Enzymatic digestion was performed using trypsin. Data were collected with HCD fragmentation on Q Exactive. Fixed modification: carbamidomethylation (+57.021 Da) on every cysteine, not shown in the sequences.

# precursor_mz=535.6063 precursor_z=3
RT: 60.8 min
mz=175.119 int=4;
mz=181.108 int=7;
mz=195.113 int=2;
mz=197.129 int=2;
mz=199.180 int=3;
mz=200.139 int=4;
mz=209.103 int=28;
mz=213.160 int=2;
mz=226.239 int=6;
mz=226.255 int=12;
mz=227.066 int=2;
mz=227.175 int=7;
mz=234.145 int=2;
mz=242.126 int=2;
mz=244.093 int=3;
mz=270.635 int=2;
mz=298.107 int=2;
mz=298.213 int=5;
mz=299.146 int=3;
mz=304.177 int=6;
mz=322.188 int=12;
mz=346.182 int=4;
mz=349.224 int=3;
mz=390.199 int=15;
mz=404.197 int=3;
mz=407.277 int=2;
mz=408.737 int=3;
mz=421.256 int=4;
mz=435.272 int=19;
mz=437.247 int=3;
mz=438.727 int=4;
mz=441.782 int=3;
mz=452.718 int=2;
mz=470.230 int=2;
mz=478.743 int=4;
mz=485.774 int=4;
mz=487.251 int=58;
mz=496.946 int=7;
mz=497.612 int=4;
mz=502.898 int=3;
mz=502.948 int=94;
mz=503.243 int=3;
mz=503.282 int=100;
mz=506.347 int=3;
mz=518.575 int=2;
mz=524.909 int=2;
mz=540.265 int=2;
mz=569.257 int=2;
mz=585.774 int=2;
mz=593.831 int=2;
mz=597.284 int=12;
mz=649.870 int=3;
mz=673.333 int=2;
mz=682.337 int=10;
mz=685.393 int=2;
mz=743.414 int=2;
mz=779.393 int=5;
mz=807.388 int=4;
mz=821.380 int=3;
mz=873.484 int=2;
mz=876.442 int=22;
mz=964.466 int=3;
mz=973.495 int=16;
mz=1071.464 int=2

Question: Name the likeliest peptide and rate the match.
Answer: {"HALIVPPS[Phospho]LGGHGNR": "confident"}

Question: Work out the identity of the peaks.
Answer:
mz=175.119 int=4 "y(1)";
mz=181.108 int=7 "a(2)";
mz=195.113 int=2 "int. PP";
mz=197.129 int=2 "int. VP";
mz=199.180 int=3 "int. LI-CO";
mz=200.139 int=4 "n/a";
mz=209.103 int=28 "b(2)";
mz=213.160 int=2 "int. IV";
mz=226.239 int=6 "n/a";
mz=226.255 int=12 "n/a";
mz=227.066 int=2 "n/a";
mz=227.175 int=7 "int. LI";
mz=234.145 int=2 "n/a";
mz=242.126 int=2 "y(4)^2+";
mz=244.093 int=3 "n/a";
mz=270.635 int=2 "y(5)^2+";
mz=298.107 int=2 "n/a";
mz=298.213 int=5 "int. ALI";
mz=299.146 int=3 "y(6)^2+";
mz=304.177 int=6 "b(3)-H2O";
mz=322.188 int=12 "b(3)";
mz=346.182 int=4 "y(3)";
mz=349.224 int=3 "n/a";
mz=390.199 int=15 "y(8)-H3PO4^2+";
mz=404.197 int=3 "n/a";
mz=407.277 int=2 "a(4)";
mz=408.737 int=3 "n/a";
mz=421.256 int=4 "n/a";
mz=435.272 int=19 "b(4)";
mz=437.247 int=3 "n/a";
mz=438.727 int=4 "y(9)-H3PO4^2+";
mz=441.782 int=3 "n/a";
mz=452.718 int=2 "n/a";
mz=470.230 int=2 "n/a";
mz=478.743 int=4 "n/a";
mz=485.774 int=4 "n/a";
mz=487.251 int=58 "y(10)-H3PO4^2+";
mz=496.946 int=7 "n/a";
mz=497.612 int=4 "n/a";
mz=502.898 int=3 "n/a";
mz=502.948 int=94 "precursor-H3PO4^3+";
mz=503.243 int=3 "n/a";
mz=503.282 int=100 "precursor-H3PO4^3+ M+1";
mz=506.347 int=3 "n/a";
mz=518.575 int=2 "n/a";
mz=524.909 int=2 "n/a";
mz=540.265 int=2 "y(5)";
mz=569.257 int=2 "n/a";
mz=585.774 int=2 "y(11)^2+";
mz=593.831 int=2 "n/a";
mz=597.284 int=12 "y(6)";
mz=649.870 int=3 "y(13)-H3PO4^2+";
mz=673.333 int=2 "n/a";
mz=682.337 int=10 "n/a";
mz=685.393 int=2 "y(14)-H3PO4^2+";
mz=743.414 int=2 "n/a";
mz=779.393 int=5 "y(8)-H3PO4";
mz=807.388 int=4 "n/a";
mz=821.380 int=3 "n/a";
mz=873.484 int=2 "n/a";
mz=876.442 int=22 "y(9)-H3PO4";
mz=964.466 int=3 "n/a";
mz=973.495 int=16 "y(10)-H3PO4";
mz=1071.464 int=2 "y(10)"

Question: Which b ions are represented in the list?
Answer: b2, b3 and b4.